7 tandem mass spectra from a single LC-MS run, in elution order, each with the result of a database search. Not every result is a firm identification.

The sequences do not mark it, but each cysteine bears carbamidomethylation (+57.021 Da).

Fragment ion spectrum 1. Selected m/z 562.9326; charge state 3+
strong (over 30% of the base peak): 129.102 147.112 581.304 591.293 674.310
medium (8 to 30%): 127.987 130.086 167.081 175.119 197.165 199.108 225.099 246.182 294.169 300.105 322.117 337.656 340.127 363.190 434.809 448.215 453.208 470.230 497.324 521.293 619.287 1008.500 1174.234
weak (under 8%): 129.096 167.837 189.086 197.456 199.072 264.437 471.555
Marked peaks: y(1) +K = 147.112, y(2) +V = 246.182, y(5) +SST = 521.293, b(5) = 581.304, y(1)-H2O = 129.102, y(1)-NH3 = 130.086, y(10)-H3PO4 = 1008.500, y(13)-H3PO4²⁺ = 674.310, internal DSH-H2O = 322.117, internal DSH = 340.127, internal IDSH = 453.208
Sequence: KIDSHPS[Phospho]PSHSSTVK
Certainty: 45%
Runners-up: KIDSHPSPS[Phospho]HSSTVK, probability 35%; anything else, probability 20%
Positional isomers that this scan does not fully resolve.

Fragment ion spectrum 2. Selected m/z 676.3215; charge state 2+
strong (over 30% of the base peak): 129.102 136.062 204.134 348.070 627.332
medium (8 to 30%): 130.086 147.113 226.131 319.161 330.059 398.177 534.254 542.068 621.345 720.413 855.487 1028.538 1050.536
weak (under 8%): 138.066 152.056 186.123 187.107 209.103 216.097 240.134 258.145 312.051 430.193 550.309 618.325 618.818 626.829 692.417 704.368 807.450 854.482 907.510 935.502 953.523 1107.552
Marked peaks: y(1) +K = 147.113, y(2) +G = 204.134, y(3) +D = 319.161, y(10) = 1028.538, y(1)-H2O = 129.102, y(1)-NH3 = 130.086, y(2)-H2O = 186.123, y(2)-NH3 = 187.107, y(4)-NH3 = 430.193, b(2)-H3PO4 = 226.131, b(5)-H3PO4 = 550.309, b(6)-H3PO4 = 621.345, b(7)-H3PO4 = 720.413, b(8)-H3PO4 = 807.450, b(9)-H3PO4 = 935.502, b(10)-H3PO4 = 1050.536, b(11)-H3PO4 = 1107.552, prec-H3PO4²⁺ = 627.332, internal SQ = 216.097, internal AVS-H2O = 240.134, internal AVS = 258.145
Sequence: S[Phospho]RPLNAVSQDGK
Certainty: 99%

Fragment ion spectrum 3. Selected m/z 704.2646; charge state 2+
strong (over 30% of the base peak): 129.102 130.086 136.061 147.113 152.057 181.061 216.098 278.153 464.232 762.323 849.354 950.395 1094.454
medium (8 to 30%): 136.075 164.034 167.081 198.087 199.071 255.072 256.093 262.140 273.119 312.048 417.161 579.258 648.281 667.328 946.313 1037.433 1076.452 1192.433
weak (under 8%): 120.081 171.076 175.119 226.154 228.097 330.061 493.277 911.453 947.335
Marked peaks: y(1) +K = 147.113, y(2) +M = 278.153, y(3) +W = 464.232, y(4) +D = 579.258, y(7) +SNS[Phospho] = 947.335, y(10) +GST = 1192.433, b(2) +SQ = 216.098, b(3) +G = 273.119, y(1)-H2O = 129.102, y(1)-NH3 = 130.086, y(5)-H3PO4 = 648.281, y(6)-H3PO4 = 762.323, y(7)-H3PO4 = 849.354, y(8)-H3PO4 = 950.395, y(9)-H3PO4 = 1037.433, y(10)-H3PO4 = 1094.454, b(2)-H2O = 198.087, b(2)-NH3 = 199.071, b(3)-NH3 = 256.093
Sequence: SQGSTSNS[Phospho]DWMK
Certainty: 95%

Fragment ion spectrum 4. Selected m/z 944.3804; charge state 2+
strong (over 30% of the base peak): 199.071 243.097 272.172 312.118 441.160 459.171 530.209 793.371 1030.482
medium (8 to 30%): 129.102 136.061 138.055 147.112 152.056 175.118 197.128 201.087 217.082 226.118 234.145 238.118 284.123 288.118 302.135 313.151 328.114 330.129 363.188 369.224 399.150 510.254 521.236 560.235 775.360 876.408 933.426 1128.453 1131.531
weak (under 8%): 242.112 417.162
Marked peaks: y(1) +K = 147.112, y(2) +S = 234.145, y(3) +E = 363.188, y(4) +F = 510.254, y(7) +PGE = 793.371, y(10) +PGT[Phospho] = 1128.453, b(2) +[Acetyl]-AE = 243.097, b(3) +S = 330.129, b(4) +E = 459.171, b(5) +A = 530.209, y(1)-H2O = 129.102, y(7)-H2O = 775.360, y(8)-H3PO4 = 876.408, y(9)-H3PO4 = 933.426, y(10)-H3PO4 = 1030.482, y(11)-H3PO4 = 1131.531, b(3)-H2O = 312.118, b(4)-H2O = 441.160, a(3) = 302.135, internal ES-H2O = 199.071, internal EA = 201.087, internal ES = 217.082, internal PGE = 284.123, internal SEA = 288.118, internal ESEA = 417.162, internal PGEFE = 560.235
Sequence: [Acetyl]-AESEAETPGT[Phospho]PGEFESK
Certainty: 99%

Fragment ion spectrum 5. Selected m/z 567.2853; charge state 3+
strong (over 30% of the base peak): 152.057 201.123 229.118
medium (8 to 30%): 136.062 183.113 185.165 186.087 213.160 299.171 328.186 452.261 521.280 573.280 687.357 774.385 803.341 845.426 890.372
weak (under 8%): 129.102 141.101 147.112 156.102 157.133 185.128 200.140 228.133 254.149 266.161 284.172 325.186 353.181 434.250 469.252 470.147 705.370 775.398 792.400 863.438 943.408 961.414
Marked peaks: y(1) +K = 147.112, y(2) +H = 284.172, y(4) +PA = 452.261, y(7) +PSS[Phospho] = 803.341, y(8) +S = 890.372, y(9) +A = 961.414, b(2) +DL = 229.118, b(3) +V = 328.186, y(1)-H2O = 129.102, y(2)-H2O = 266.161, y(4)-H2O = 434.250, y(5)-H3PO4 = 521.280, y(7)-H3PO4 = 705.370, y(8)-H3PO4 = 792.400, y(9)-H3PO4 = 863.438, y(9)-H2O = 943.408, a(2) = 201.123, internal LA-CO = 157.133, internal LA = 185.128, internal LV-CO = 185.165, internal AN = 186.087, internal NL-CO = 200.140, internal LV = 213.160, internal NL = 228.133, internal LAN = 299.171
Sequence: DLVLANLASPSS[Phospho]PAHK
Certainty: 95%

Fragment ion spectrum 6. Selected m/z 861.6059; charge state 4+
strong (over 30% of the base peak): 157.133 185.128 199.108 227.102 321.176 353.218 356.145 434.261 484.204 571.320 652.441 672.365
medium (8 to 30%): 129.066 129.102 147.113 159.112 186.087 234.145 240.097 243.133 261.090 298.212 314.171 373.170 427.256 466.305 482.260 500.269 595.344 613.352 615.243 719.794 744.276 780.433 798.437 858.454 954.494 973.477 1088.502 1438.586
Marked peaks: y(1) +K = 147.113, y(2) +S = 234.145, y(3) +S = 321.176, y(4) +L = 434.261, y(5) +H = 571.320, y(6) +T = 672.365, y(7) +W = 858.454, y(8) +D = 973.477, y(9) +D = 1088.502, b(2) +IA = 185.128, b(3) +L = 298.212, b(4) +E = 427.256, b(6) +SV = 613.352, b(8) +GQ = 798.437, y(1)-H2O = 129.102, b(6)-H2O = 595.344, b(8)-H2O = 780.433, a(2) = 157.133, internal GQ = 186.087, internal PE-CO = 199.108, internal PE = 227.102, internal LE = 243.133, internal ME = 261.090, internal ALE = 314.171, internal PEE = 356.145, internal ESVG = 373.170, internal QPEE = 484.204, internal PEEQM = 615.243
Sequence: IALESVGQPEEQMES[Phospho]GNCSGGDDDWTHLSSK
Certainty: 45%
Runners-up: IALESVGQPEEQMESGNCS[Phospho]GGDDDWTHLSSK, probability 45%
Positional isomers that this scan does not fully resolve.

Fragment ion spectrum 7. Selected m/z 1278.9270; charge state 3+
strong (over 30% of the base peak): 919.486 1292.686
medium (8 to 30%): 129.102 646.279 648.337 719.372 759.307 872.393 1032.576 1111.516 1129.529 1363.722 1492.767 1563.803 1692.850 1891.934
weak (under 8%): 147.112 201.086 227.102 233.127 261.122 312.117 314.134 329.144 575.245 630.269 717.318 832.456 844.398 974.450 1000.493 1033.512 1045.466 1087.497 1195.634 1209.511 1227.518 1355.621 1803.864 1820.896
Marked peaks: y(1) +K = 147.112, y(5) = 648.337, y(6) +A = 719.372, y(7) +I = 832.456, y(8) +S = 919.486, y(9) +I = 1032.576, y(10) +Y = 1195.634, y(11) +P = 1292.686, y(12) +A = 1363.722, y(13) +E = 1492.767, y(14) +A = 1563.803, y(15) +E = 1692.850, y(16) +Q = 1820.896, y(17) +A = 1891.934, b(10) = 1227.518, y(1)-H2O = 129.102, y(16)-NH3 = 1803.864, b(6)-H3PO4 = 630.269, b(7)-H3PO4 = 759.307, b(8)-H3PO4 = 872.393, b(9)-H3PO4 = 1000.493, b(10)-H3PO4 = 1129.529, b(12)-H3PO4 = 1355.621, b(20)-H3PO4²⁺ = 1087.497, internal EA = 201.086, internal EP = 227.102, internal PY-CO = 233.127, internal PY = 261.122, internal PES = 314.134, internal AQE = 329.144, internal PESFN = 575.245, internal PESFNA = 646.279
Sequence: TSDS[Phospho]KEEIKEPESFNAAAQEAEAPYISIACDLIK
Certainty: 45%
Runners-up: TS[Phospho]DSKEEIKEPESFNAAAQEAEAPYISIACDLIK, probability 45%; T[Phospho]SDSKEEIKEPESFNAAAQEAEAPYISIACDLIK, probability 10%
Positional isomers that this scan does not fully resolve.

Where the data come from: The sample originates from Mus musculus. Sample conditions: extract: phosphopeptides (titanium dioxide enrichment). The sample was digested using trypsin. MS/MS acquired on Q Exactive.